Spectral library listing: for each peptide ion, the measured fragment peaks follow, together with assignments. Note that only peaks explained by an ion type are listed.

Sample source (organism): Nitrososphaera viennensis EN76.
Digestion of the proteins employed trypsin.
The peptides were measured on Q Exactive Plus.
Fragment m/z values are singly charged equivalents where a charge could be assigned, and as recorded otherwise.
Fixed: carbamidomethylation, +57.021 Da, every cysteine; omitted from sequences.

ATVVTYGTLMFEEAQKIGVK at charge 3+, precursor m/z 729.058
m/z 254.150, relInt 1000, assignment b3-H2O;
m/z 1148.638, relInt 483, assignment y10;
m/z 173.092, relInt 357, assignment b2;
m/z 1279.676, relInt 301, assignment y11;
m/z 303.203, relInt 291, assignment y3;
m/z 272.161, relInt 254, assignment b3;
m/z 1001.567, relInt 188, assignment y9;
m/z 237.124, relInt 110, assignment internal-TY-CO;
m/z 171.150, relInt 97, assignment internal-VV-CO;
m/z 322.140, relInt 96, assignment internal-TYG;
m/z 201.124, relInt 92, assignment internal-TV;
m/z 199.144, relInt 86, assignment internal-VV;
m/z 173.128, relInt 79, assignment internal-TV-CO;
m/z 743.476, relInt 66, assignment y7;
m/z 544.384, relInt 65, assignment y5;
m/z 1392.775, relInt 50, assignment y12;
m/z 300.195, relInt 48, assignment internal-TVV;
m/z 265.117, relInt 44, assignment internal-TY;
m/z 371.228, relInt 44, assignment b4
Confidence: firm, 99%

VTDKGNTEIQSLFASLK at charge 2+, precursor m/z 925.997
m/z 1850.986, relInt 1000, assignment parent;
m/z 1407.748, relInt 706, assignment y13;
m/z 129.102, relInt 602, assignment y1-H2O;
m/z 244.129, relInt 336, assignment internal-DK;
m/z 565.333, relInt 302, assignment y5;
m/z 347.229, relInt 277, assignment y3;
m/z 765.451, relInt 252, assignment y7;
m/z 418.266, relInt 247, assignment y4;
m/z 1006.593, relInt 231, assignment y9;
m/z 1535.837, relInt 230, assignment y14;
m/z 893.510, relInt 229, assignment y8;
m/z 147.113, relInt 226, assignment y1;
m/z 1650.871, relInt 226, assignment y15;
m/z 1135.636, relInt 215, assignment y10;
m/z 1236.684, relInt 209, assignment y11;
m/z 1350.724, relInt 196, assignment y12;
m/z 260.197, relInt 165, assignment y2;
m/z 876.467, relInt 139, assignment y16 2+;
m/z 345.178, relInt 128, assignment internal-TDK;
m/z 615.308, relInt 125, assignment b6;
m/z 201.123, relInt 107, assignment b2;
m/z 501.269, relInt 103, assignment b5;
m/z 173.128, relInt 96, assignment a2;
m/z 845.395, relInt 94, assignment b8;
m/z 444.245, relInt 87, assignment b4;
m/z 483.258, relInt 74, assignment b5-H2O;
m/z 1286.659, relInt 70, assignment b12;
m/z 298.140, relInt 70, assignment b3-H2O;
m/z 958.488, relInt 69, assignment b9;
m/z 130.086, relInt 69, assignment y1-NH3;
m/z 1155.562, relInt 58, assignment b11-H2O;
m/z 716.353, relInt 57, assignment b7;
m/z 316.150, relInt 53, assignment b3;
m/z 678.417, relInt 52, assignment y6;
m/z 1504.757, relInt 50, assignment b14;
m/z 1389.741, relInt 49, assignment y13-H2O;
m/z 327.166, relInt 49, assignment internal-TDK-H2O;
m/z 1086.540, relInt 45, assignment b10;
m/z 371.193, relInt 41, assignment internal-EIQ;
m/z 827.389, relInt 32, assignment b8-H2O;
m/z 598.284, relInt 28, assignment b6-NH3;
m/z 1173.576, relInt 27, assignment b11;
m/z 1269.639, relInt 26, assignment b12-NH3;
m/z 1573.798, relInt 24, assignment b15-H2O;
m/z 1433.718, relInt 21, assignment b13;
m/z 183.112, relInt 20, assignment b2-H2O;
m/z 634.827, relInt 19, assignment b12-H2O 2+;
m/z 219.113, relInt 19, assignment internal-FA;
m/z 426.237, relInt 18, assignment b4-H2O;
m/z 817.423, relInt 18, assignment y15-NH3 2+;
m/z 1591.788, relInt 17, assignment b15;
m/z 698.352, relInt 16, assignment b7-H2O;
m/z 787.895, relInt 16, assignment b15-NH3 2+;
m/z 415.195, relInt 16, assignment internal-DKGN;
m/z 587.295, relInt 15, assignment b11 2+;
m/z 401.217, relInt 15, assignment internal-KGNT;
m/z 242.148, relInt 13, assignment internal-IQ;
m/z 867.453, relInt 12, assignment y16-H2O 2+;
m/z 759.915, relInt 11, assignment y14-NH3 2+;
m/z 329.182, relInt 10, assignment internal-IQS;
m/z 329.218, relInt 10, assignment y3-H2O
Confidence: firm, 99%